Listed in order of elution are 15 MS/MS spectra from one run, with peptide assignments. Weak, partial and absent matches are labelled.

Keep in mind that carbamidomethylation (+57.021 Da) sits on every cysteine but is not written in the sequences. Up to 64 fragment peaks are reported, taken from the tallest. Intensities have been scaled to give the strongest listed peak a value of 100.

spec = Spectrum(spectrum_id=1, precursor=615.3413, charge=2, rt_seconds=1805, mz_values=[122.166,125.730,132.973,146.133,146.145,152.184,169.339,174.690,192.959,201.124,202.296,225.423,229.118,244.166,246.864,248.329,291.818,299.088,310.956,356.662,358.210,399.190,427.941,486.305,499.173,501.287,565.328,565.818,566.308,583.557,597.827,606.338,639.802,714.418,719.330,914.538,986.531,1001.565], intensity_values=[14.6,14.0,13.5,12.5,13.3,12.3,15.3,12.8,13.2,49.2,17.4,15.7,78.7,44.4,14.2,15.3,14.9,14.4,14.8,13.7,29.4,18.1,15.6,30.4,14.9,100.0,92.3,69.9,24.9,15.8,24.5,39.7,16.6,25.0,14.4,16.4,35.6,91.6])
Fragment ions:
244.166 y2 +PK
358.210 y3 +N
486.305 y4 +K
714.418 y5 +K[Succinyl]
914.538 y7 +TV
1001.565 y8 +S
501.287 y8++
229.118 b2 +VE
399.190 b4-H2O
201.124 a2
606.338 parent-H2O++
Possible identities:
#1 VESTVK[Succinyl]KNPK [probable, 90%]
#2 VESTVKK[Succinyl]NPK [unlikely, 10%]
Modified residues: succinylation on K6
Calculated mass: 1228.6663 Da
Source protein: ATP synthase subunit 5, mitochondrial (ATP5, P09457)
Position in protein: 60-69
Observed mass: 1228.668 Da

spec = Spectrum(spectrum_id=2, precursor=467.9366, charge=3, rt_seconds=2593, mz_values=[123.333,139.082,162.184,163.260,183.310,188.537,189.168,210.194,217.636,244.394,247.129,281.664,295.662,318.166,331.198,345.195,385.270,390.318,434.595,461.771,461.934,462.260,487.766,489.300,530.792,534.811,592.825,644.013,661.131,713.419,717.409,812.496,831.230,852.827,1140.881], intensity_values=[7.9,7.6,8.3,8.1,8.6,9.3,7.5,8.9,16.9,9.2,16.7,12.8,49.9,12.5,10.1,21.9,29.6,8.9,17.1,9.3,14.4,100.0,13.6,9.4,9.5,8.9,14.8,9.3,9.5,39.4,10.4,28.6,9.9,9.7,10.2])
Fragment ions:
247.129 y1 +K[Succinyl]
318.166 y2 +A
713.419 y6
812.496 y7 +V
462.260 b4
295.662 b5++ +Q
345.195 b6++ +V
530.792 y9-NH3++
461.934 parent-H2O+++
Possible identities:
#1 RAPHQVGKPIAK[Succinyl] [probable, 90%]
Modified residues: succinylation on K12
Calculated mass: 1400.7888 Da
Source protein: Acetyl-CoA hydrolase (ACH1, P32316)
Position in protein: 93-104
Observed mass: 1400.788 Da

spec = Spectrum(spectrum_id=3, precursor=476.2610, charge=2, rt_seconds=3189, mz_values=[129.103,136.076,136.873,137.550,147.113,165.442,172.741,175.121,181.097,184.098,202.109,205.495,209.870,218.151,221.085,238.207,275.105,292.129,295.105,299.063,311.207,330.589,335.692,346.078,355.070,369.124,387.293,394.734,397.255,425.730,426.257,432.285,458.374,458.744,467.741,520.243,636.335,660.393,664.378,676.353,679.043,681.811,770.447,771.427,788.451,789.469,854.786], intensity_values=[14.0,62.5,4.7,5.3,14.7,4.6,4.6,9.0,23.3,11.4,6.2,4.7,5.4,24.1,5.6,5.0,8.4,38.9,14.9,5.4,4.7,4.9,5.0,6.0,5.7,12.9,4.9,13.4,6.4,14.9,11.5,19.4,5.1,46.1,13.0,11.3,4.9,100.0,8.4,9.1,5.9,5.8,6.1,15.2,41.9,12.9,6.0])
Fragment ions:
147.113 y1 +K
218.151 y2 +A
432.285 y4 +TI
660.393 y5 +K[Succinyl]
788.451 y6 +Q
394.734 y6++
292.129 b2 +YQ
520.243 b3 +K[Succinyl]
129.103 y1-H2O
770.447 y6-H2O
771.427 y6-NH3
275.105 b2-NH3
467.741 parent-NH3++
136.076 immonium Y
Possible identities:
#1 YQK[Succinyl]TIAK [probable, 85%]
Modified residues: succinylation on K3
Calculated mass: 950.5073 Da
Source protein: Ferrochelatase, mitochondrial (HEM15, P16622)
Position in protein: 75-81
Observed mass: 950.507 Da

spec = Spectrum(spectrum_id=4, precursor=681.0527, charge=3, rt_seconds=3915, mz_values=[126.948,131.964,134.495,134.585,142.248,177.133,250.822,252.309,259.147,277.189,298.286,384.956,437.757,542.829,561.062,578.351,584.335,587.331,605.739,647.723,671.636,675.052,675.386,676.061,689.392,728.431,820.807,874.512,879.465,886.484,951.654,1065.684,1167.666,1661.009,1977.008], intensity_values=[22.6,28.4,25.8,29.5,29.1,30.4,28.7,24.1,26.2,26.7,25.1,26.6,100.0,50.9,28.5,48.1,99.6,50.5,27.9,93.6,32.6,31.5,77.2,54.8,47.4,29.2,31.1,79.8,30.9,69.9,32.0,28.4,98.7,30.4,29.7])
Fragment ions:
587.331 y5
886.484 y7 +K[Succinyl]A
1167.666 y10 +PIA
584.335 y10++
689.392 b6
874.512 b8 +GK
437.757 b8++
542.829 b10++ +PI
578.351 b11++ +A
675.052 parent-H2O+++
675.386 parent-NH3+++
Possible identities:
#1 RAPHQVGKPIAK[Succinyl]AINQGR [probable, 90%]
Modified residues: succinylation on K12
Calculated mass: 2040.1341 Da
Source protein: Acetyl-CoA hydrolase (ACH1, P32316)
Position in protein: 93-110
Observed mass: 2040.136 Da

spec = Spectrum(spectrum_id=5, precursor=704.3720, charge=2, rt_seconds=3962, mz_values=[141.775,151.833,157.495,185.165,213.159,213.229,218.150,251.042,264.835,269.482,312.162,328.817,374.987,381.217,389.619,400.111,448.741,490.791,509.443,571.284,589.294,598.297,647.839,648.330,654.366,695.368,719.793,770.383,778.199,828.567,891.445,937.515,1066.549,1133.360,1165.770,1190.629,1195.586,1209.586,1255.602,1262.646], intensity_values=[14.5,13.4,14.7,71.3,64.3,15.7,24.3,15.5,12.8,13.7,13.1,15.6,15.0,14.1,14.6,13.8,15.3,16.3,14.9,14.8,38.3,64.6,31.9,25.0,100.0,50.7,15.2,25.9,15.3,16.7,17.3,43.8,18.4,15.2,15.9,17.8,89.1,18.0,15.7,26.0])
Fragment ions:
218.150 y2 +AK
381.217 y3 +Y
937.515 y7
1066.549 y8 +E
1195.586 y9 +E
598.297 y9++
647.839 y10++ +V
213.159 b2 +LV
770.383 b6
589.294 y9-H2O++
185.165 a2
695.368 parent-H2O++
Possible identities:
#1 LVEEAK[Succinyl]KEYAK [likely, 65%]
#2 LVEEAKK[Succinyl]EYAK [unlikely, 30%]
Source protein: ATP synthase subunit e, mitochondrial (TIM11, P81449)
Position in protein: 45-55
Observed mass: 1406.729 Da

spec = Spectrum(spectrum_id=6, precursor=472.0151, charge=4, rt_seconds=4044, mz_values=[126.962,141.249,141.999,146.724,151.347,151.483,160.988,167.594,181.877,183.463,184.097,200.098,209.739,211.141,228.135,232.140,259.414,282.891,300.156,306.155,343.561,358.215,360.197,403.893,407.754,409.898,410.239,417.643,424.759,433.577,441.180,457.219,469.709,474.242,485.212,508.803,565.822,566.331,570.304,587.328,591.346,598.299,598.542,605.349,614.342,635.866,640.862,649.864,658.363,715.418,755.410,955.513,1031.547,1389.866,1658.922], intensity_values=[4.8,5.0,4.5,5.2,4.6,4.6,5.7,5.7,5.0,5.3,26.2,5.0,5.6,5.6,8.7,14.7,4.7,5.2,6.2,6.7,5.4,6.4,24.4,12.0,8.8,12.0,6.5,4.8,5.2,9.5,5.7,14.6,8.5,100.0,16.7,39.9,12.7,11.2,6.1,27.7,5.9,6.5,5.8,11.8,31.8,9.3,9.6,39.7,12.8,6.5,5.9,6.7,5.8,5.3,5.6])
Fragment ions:
232.140 y2 +GR
360.197 y3 +Q
474.242 y4 +N
587.328 y5 +I
658.363 y6 +A
306.155 b3 +APH
614.342 b11++
409.898 b11+++
649.864 b12++ +A
433.577 b12+++
457.219 y4-NH3
570.304 y5-NH3
640.862 b12-H2O++
228.135 int QV
300.156 int AK[Succinyl]
Possible identities:
#1 APHQVGKPIAK[Succinyl]AINQGR [probable, 85%]
Modified residues: succinylation on K11
Calculated mass: 1884.0330 Da
Source protein: Acetyl-CoA hydrolase (ACH1, P32316)
Position in protein: 94-110
Observed mass: 1884.031 Da

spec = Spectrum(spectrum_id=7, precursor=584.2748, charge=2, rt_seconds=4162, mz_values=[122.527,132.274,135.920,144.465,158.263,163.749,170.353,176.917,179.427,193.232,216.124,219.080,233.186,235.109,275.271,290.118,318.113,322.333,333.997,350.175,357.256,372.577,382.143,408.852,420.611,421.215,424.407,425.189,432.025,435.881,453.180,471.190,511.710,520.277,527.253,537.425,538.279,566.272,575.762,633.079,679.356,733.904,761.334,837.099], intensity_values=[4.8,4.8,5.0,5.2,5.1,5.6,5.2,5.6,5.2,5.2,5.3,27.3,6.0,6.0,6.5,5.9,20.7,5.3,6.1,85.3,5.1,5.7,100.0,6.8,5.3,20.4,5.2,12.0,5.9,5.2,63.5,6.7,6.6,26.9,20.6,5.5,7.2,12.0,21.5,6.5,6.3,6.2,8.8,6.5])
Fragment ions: none made
Possible identities: no peptide assigned
Observed mass: 1166.535 Da

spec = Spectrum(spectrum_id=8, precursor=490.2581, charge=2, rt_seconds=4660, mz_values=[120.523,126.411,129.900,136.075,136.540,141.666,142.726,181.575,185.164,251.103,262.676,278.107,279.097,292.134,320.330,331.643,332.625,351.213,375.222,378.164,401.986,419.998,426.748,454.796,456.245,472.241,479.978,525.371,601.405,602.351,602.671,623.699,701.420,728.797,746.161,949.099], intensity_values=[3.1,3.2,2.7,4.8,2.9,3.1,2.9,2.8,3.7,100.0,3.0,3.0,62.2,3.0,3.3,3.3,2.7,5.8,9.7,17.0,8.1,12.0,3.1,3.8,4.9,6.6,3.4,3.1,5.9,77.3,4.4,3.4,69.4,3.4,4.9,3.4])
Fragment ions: none made
Possible identities: unassigned
Observed mass: 978.502 Da

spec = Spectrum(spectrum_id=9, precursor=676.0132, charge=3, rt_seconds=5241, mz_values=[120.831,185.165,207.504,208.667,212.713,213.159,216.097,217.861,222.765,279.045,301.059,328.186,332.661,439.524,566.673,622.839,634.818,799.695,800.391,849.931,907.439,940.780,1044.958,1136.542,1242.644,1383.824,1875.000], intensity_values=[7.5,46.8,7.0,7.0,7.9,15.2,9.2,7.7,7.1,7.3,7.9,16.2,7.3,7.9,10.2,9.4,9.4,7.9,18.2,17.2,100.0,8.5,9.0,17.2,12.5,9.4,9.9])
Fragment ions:
800.391 y13++
849.931 y14++ +V
907.439 y15++ +D
213.159 b2 +LV
328.186 b3 +D
185.165 a2
Possible identities:
#1 LVDVTEQPHANNK[Succinyl]GLYK [possible, 45%]
#2 LVDVTEQPHANNKGLYK[Succinyl] [unlikely, 15%]
Observed mass: 2025.018 Da

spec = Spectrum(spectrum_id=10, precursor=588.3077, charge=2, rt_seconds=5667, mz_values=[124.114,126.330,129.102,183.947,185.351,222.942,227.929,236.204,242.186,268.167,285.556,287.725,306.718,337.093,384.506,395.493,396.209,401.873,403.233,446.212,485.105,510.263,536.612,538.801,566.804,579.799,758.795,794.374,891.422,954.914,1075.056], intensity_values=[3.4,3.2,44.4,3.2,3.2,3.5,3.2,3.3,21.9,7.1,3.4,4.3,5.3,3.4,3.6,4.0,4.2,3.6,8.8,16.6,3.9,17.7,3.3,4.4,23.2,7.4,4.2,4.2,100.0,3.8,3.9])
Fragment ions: none made
Possible identities: no peptide assigned
Observed mass: 1174.601 Da

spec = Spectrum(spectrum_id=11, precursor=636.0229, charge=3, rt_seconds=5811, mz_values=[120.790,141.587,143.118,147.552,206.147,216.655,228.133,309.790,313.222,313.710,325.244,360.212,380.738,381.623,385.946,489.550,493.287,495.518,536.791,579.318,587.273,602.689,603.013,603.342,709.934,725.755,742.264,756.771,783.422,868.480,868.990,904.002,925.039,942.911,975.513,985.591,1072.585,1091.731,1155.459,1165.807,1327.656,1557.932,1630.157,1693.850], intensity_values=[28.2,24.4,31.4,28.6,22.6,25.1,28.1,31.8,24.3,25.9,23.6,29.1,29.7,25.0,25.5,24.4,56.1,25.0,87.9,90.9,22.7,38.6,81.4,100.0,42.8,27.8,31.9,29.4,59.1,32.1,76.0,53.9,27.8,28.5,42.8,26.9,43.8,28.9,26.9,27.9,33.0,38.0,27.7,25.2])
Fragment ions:
975.513 y8
1072.585 y9 +P
536.791 y9++
783.422 y13++
868.480 y15++ +GI
579.318 y15+++
904.002 y16++ +A
228.133 b3 +VAG
143.118 a2
Possible identities:
#1 VAGIEHVKPPGFIK[Succinyl]TGR [probable, 90%]
Modified residues: succinylation on K14
Calculated mass: 1905.0472 Da
Source protein: Succinate/fumarate mitochondrial transporter (SFC1, P33303)
Position in protein: 44-60
Observed mass: 1905.047 Da

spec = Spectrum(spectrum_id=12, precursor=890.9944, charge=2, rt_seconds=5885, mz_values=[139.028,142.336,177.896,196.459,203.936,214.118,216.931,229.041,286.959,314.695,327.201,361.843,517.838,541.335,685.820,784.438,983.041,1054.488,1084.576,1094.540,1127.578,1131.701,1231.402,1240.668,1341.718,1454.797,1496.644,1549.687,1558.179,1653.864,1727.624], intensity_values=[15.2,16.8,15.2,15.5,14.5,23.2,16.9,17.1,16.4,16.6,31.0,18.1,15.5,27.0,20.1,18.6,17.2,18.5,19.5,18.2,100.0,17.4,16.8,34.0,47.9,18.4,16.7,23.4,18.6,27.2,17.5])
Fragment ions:
1127.578 y10
1240.668 y11 +L
1341.718 y12 +T
1454.797 y13 +I
784.438 y14++ +I
214.118 b2 +NV
327.201 b3 +I
541.335 b5 +IT
Possible identities:
#1 NVIITLPHSSK[Succinyl]VTSGK [likely, 70%]
#2 NVIITLPHSSKVTSGK[Succinyl] [unlikely, 20%]
Source protein: Heme A synthase COX15 (COX15, P40086)
Position in protein: 458-473
Observed mass: 1779.974 Da

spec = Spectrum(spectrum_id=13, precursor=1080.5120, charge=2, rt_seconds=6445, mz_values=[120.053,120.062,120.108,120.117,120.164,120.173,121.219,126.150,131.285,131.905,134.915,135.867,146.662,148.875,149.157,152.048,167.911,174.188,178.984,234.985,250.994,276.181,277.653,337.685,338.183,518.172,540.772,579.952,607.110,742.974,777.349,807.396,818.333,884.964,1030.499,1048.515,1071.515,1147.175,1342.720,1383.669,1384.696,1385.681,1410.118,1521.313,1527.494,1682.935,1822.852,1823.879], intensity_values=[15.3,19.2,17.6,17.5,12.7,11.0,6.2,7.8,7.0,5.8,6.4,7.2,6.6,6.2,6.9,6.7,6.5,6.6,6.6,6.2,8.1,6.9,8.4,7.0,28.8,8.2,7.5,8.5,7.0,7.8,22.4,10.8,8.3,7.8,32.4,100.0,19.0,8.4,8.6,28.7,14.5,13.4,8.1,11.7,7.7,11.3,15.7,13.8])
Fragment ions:
338.183 y2 +YR
818.333 y6
1383.669 y11
777.349 b6
1822.852 b15
1048.515 parent-CH4SO++
1071.515 parent-H2O++
Possible identities:
#1 K[Succinyl]GTM[Oxidation]KDPIIIESYDDYR [possible, 45%]
#2 KGTM[Oxidation]K[Succinyl]DPIIIESYDDYR [unlikely, 15%]
Observed mass: 2159.009 Da

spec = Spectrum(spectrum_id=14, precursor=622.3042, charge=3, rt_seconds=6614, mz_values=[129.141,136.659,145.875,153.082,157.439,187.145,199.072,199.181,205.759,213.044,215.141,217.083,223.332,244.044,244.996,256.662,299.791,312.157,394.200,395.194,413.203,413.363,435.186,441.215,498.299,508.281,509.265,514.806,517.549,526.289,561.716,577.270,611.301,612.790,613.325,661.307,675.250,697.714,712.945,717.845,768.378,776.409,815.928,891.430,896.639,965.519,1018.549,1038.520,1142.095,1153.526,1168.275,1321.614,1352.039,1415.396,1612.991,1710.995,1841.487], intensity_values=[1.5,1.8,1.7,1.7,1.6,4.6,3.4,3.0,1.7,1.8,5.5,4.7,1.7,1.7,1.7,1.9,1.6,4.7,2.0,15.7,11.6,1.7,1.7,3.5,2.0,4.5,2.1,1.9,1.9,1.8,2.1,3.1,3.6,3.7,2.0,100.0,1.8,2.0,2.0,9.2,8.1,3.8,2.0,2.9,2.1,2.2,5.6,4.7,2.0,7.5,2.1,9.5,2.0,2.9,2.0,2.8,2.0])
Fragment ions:
613.325 y4
776.409 y5 +Y
891.430 y6 +D
1153.526 y8 +DF
577.270 y8++
612.790 y9++ +A
1321.614 y10 +P
661.307 y10++
717.845 y11++ +I
768.378 y12++ +T
217.083 b2 +ES
815.928 y13-H2O++
199.072 b2-H2O
312.157 b3-H2O
413.203 b4-H2O
526.289 b5-H2O
187.145 int IT-CO
215.141 int IT
Possible identities:
#1 ESITIPADFDYTHK[Succinyl]K [likely, 80%]
#2 ESITIPADFDYTHKK[Succinyl] [unlikely, 15%]
Source protein: Elongation factor G, mitochondrial (MEF1, P25039)
Position in protein: 547-561
Observed mass: 1863.891 Da

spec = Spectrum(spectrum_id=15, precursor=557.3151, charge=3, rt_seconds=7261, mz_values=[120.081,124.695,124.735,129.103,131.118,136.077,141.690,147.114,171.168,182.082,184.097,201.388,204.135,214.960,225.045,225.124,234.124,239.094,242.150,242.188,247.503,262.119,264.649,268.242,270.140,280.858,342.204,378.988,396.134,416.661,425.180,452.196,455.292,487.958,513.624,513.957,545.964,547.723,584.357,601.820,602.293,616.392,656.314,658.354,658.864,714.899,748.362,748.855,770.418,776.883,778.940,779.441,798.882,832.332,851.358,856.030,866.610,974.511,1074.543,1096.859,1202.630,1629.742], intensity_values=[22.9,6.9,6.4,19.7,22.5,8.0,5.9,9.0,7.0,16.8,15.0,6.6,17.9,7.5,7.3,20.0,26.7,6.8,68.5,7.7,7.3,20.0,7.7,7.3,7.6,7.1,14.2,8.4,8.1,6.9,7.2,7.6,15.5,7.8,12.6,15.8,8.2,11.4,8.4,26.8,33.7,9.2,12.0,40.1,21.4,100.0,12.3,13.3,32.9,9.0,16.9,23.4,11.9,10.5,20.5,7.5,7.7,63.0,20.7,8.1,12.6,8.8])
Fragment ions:
147.114 y1 +K
204.135 y2 +G
602.293 y5 +PWD
974.511 y8 +PFK
1202.630 y9 +K[Succinyl]
601.820 y9++
658.354 y10++ +L
714.899 y11++ +L
778.940 y12++ +Q
242.150 b2 +LQ
129.103 y1-H2O
770.418 y12-NH3++
225.124 b2-NH3
342.204 int LK[Succinyl]
120.081 immonium F
779.441 y12++ 13C
Possible identities:
#1 LQLLK[Succinyl]PFKPWDGK [probable, 95%]
Modified residues: succinylation on K5
Calculated mass: 1668.9239 Da
Source protein: Aconitate hydratase, mitochondrial (ACO1, P19414)
Position in protein: 562-574
Observed mass: 1668.923 Da

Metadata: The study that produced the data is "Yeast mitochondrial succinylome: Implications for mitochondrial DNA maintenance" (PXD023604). organism=Saccharomyces cerevisiae. The study maps lysine succinylation of proteins in purified mitochondria of Saccharomyces cerevisiae. Mitoplasts from wild type and an LSC1 deletion strain (succinyl-CoA ligase subunit) were analysed in biological triplicates, with anti-succinyllysine enrichment and a protein background aliquot. Sample details: material: mitochondria (mitoplasts); genotype: wild type; extract: anti-succinyllysine enrichment. The digesting enzyme was trypsin. Fragment spectra were generated by HCD and measured on LTQ Orbitrap Elite.